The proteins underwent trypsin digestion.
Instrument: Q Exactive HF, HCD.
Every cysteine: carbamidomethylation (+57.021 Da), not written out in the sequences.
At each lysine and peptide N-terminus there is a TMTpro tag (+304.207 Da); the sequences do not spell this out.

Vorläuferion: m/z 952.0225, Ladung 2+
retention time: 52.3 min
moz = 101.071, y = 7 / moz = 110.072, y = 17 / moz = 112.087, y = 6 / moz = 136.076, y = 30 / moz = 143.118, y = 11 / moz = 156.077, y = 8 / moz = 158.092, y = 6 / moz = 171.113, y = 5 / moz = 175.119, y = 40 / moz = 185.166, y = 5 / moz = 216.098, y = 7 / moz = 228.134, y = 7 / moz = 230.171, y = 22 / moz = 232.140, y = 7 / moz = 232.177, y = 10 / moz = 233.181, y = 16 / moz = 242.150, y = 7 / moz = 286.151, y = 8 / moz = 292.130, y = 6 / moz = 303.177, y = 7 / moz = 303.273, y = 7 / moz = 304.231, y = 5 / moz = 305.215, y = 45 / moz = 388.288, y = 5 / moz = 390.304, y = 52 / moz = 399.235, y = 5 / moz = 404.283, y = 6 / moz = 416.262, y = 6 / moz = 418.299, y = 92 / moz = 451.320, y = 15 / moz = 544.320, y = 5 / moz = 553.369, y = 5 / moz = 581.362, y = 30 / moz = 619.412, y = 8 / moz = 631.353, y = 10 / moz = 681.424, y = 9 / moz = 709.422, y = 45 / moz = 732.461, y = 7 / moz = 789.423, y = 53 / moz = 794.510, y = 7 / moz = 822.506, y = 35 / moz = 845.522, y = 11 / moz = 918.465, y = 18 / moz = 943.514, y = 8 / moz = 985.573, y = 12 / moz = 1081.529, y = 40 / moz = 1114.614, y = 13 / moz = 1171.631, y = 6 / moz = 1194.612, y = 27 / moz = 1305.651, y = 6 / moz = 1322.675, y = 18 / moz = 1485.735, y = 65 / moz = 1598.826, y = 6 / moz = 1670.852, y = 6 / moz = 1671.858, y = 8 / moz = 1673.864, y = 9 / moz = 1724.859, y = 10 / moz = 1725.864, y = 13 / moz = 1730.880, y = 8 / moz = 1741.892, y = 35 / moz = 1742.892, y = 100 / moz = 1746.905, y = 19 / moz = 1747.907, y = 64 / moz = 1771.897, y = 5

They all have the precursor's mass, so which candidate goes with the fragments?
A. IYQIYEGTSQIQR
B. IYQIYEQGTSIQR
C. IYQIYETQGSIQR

Choose A, IYQIYEGTSQIQR. For the b and y ions, the match counts are 18 for A, 15 for B and 15 for C.

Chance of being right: 99%
Peak labels: 101.071 [immonium Q], 112.087 [immonium R-NH3], 136.076 [immonium Y], 158.092 [y1-NH3], 175.119 [y1], 216.098 [internal SQ], 242.150 [internal QI], 286.151 [y2-NH3], 292.130 [internal YQ], 303.177 [y2], 305.215 [intact tag], 390.304 [a1], 399.235 [y3-NH3], 416.262 [y3], 418.299 [b1], 544.320 [y4], 553.369 [a2], 581.362 [b2], 631.353 [y5], 681.424 [a3], 709.422 [b3], 789.423 [y7], 794.510 [a4], 822.506 [b4], 918.465 [y8], 985.573 [b5], 1081.529 [y9], 1114.614 [b6], 1171.631 [b7], 1194.612 [y10], 1305.651 [y11-NH3], 1322.675 [y11], 1485.735 [y12]